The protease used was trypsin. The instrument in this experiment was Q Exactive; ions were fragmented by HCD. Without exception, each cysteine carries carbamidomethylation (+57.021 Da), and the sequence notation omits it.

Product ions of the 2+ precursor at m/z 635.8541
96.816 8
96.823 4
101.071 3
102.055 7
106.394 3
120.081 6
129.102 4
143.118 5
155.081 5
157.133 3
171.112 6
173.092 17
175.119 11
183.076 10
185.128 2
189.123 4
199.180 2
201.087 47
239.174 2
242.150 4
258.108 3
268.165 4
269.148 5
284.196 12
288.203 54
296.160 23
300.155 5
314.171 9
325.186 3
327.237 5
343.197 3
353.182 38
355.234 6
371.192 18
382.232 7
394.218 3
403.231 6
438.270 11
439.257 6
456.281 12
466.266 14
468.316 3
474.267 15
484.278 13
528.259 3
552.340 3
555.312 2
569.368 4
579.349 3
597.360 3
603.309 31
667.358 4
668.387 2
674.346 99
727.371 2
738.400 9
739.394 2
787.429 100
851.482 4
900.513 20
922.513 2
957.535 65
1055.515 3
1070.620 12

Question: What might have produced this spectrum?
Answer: EALGLLAEADLR [confident, 99%]

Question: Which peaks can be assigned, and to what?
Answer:
102.055: a1
143.118: int LG-CO
157.133: int AL-CO
171.112: int LG
173.092: a2
175.119: y1
183.076: b2-H2O
185.128: int AL
201.087: b2
242.150: int ALG
284.196: int LGL
288.203: y2
296.160: b3-H2O
300.155: int ADL
314.171: b3
343.197: a4
353.182: b4-H2O
355.234: int ALGL
371.192: b4
394.218: y7^2+
403.231: y3
456.281: a5
466.266: b5-H2O
474.267: y4
484.278: b5
569.368: a6
579.349: b6-H2O
597.360: b6
603.309: y5
674.346: y6
787.429: y7
900.513: y8
957.535: y9
1070.620: y10

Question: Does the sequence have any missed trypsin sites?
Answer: The peptide contains none.

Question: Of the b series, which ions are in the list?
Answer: b2, b3, b4, b5 and b6.

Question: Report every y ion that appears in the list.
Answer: y1, y2, y3, y4, y5, y6, y7, y8, y9 and y10.

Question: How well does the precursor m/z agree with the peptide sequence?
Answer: By calculation the m/z is 635.8537, which means an error of +0.6 ppm.